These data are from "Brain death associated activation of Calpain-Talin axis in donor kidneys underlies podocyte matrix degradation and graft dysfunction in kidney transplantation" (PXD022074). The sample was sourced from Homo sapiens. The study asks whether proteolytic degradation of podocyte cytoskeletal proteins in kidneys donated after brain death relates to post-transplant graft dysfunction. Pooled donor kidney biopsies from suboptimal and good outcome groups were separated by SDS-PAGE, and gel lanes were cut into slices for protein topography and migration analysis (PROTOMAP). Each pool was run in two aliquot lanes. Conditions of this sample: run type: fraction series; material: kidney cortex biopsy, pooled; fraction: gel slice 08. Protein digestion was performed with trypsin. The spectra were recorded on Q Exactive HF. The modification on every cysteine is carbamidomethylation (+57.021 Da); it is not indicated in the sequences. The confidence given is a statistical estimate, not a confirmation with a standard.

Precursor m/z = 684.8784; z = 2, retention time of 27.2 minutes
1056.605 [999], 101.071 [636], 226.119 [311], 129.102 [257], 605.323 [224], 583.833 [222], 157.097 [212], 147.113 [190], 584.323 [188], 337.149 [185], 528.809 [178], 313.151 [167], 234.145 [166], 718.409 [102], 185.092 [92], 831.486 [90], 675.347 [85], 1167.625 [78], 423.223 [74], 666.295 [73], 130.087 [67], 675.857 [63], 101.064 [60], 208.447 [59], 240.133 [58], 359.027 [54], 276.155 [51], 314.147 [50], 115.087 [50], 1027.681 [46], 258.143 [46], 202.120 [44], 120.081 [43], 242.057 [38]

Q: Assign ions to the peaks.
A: 147.113 -> y1+, 276.155 -> y2+, 605.323 -> y5+, 718.409 -> y6+, 831.486 -> y7+, 1056.605 -> y9+, 528.809 -> y9++, 185.092 -> b2+, 313.151 -> b3+, 129.102 -> y1-H2O+, 130.087 -> y1-NH3+, 258.143 -> y2-H2O+, 583.833 -> y10-H2O++, 584.323 -> y10-NH3++, 157.097 -> a2+, 226.119 -> int(PQ), 101.071 -> imm(Q)

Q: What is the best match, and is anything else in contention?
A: SPQPQLLSNKEK, 0.99